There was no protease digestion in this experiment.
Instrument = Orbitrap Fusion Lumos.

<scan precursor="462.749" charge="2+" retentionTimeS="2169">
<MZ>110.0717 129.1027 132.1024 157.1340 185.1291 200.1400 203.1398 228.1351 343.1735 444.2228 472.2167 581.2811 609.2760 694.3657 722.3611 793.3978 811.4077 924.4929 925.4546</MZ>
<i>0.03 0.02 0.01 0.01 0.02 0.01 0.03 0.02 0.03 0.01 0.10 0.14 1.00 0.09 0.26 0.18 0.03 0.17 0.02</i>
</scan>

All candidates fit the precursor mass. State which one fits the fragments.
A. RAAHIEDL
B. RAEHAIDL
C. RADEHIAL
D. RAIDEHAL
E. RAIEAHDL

Answer: C
b and y ions matched to peaks: 2 for A, 2 for B, 7 for C, 4 for D and 2 for E.

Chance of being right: 0.98
Peak assignments:
  110.0717 imm H
  132.1024 y1
  185.1291 y2-H2O
  203.1398 y2
  343.1735 b3
  444.2228 a4
  472.2167 b4
  581.2811 a5
  609.2760 b5
  694.3657 a6
  722.3611 b6
  793.3978 b7
  924.4929 parent